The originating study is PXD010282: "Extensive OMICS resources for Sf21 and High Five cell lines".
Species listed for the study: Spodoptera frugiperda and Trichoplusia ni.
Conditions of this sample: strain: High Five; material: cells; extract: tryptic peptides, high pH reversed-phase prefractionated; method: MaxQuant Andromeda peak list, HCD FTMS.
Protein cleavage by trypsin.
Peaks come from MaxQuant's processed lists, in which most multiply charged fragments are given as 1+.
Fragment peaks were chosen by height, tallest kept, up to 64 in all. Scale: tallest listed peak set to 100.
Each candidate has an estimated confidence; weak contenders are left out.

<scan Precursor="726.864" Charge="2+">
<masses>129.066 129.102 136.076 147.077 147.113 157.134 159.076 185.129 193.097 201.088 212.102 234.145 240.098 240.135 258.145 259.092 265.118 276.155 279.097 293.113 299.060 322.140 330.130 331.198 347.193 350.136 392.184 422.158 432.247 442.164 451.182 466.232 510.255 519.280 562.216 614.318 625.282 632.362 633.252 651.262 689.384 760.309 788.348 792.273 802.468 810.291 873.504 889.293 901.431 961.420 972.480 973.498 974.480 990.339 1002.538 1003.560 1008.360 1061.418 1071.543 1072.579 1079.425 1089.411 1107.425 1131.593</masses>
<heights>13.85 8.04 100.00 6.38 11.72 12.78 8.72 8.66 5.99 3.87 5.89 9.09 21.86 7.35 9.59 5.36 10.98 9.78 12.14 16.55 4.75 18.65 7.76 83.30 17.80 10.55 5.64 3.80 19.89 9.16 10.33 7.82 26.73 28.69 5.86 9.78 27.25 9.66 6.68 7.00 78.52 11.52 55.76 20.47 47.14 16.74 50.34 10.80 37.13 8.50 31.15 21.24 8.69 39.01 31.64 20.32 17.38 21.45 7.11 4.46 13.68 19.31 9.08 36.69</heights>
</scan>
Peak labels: y1-H2O at 129.102 | immonium Y at 136.076 | y1 at 147.113 | int AL-CO at 157.134 | b2 at 159.076 | int AL at 185.129 | int EA at 201.088 | y2 at 234.145 | int GIS-H2O at 240.135 | int GIS at 258.145 | int EE at 259.092 | int YE-CO at 265.118 | int YE at 293.113 | b3 at 322.140 | int EEA at 330.130 | y3 at 331.198 | int GYE at 350.136 | int YEE at 422.158 | y4 at 432.247 | b4 at 451.182 | y5 at 519.280 | b5-H2O at 562.216 | y6 at 632.362 | b6-H2O at 633.252 | b6 at 651.262 | y7 at 689.384 | y8 at 802.468 | y9 at 873.504 | y11 at 1131.593
Best hit: TGYEEALGISTPSK (99%)
Formula: C63H101N15O24; Calculated monoisotopic mass: 1451.7144 Da; Bond coverage: 12 of 13